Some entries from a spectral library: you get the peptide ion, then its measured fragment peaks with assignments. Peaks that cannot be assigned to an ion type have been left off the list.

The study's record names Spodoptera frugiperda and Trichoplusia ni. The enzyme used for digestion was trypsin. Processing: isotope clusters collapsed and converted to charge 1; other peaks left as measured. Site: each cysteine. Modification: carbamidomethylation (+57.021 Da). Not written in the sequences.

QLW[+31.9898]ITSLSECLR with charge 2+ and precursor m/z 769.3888
175.119 24 y1
197.129 28 int(IT-H2O)
214.155 32 a2
215.139 6 int(IT)
224.139 19 b2-H2O
225.123 12 b2-NH3
242.150 16 b2
304.166 8 int(LW[+31.9898]-CO)
332.161 7 int(LW[+31.9898])
431.209 6 y3-NH3
442.209 19 b3-H2O
443.193 49 b3-NH3
448.234 13 y3
460.219 15 b3
577.279 7 y4
664.308 30 y5
777.391 21 y6
864.424 52 y7
947.458 8 y8-H2O
965.472 100 y8
1078.556 35 y9
1279.599 23 y10-NH3
1296.626 34 y10
Assignment confidence: 90%

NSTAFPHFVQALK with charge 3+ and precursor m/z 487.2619
110.072 64 H immonium
120.081 100 F immonium
129.102 42 y1-H2O
130.086 36 y1-NH3
145.097 10 int(TA-CO)
147.113 53 y1
173.092 12 int(TA)
174.087 24 a2
202.082 13 b2
207.125 11 int(PH-CO)
217.134 26 int(FP-CO)
235.119 36 int(PH)
245.129 10 int(FP)
260.197 22 y2
285.137 15 int(HF)
382.189 11 int(FPH)
558.363 13 y5
609.316 10 int(PHFVQ)
680.351 13 int(PHFVQA)
705.429 38 y6
842.489 71 y7
939.542 83 y8
Assignment confidence: 99%

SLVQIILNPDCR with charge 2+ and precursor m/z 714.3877
173.129 48 a2
175.119 71 y1
201.124 100 b2
300.191 26 b3
335.149 85 y2
341.217 56 int(LVQ)
428.252 23 b4
547.229 43 y4
661.273 52 y5
774.357 64 y6
887.444 98 y7
1000.526 56 y8
1128.585 36 y9
Assignment confidence: 99%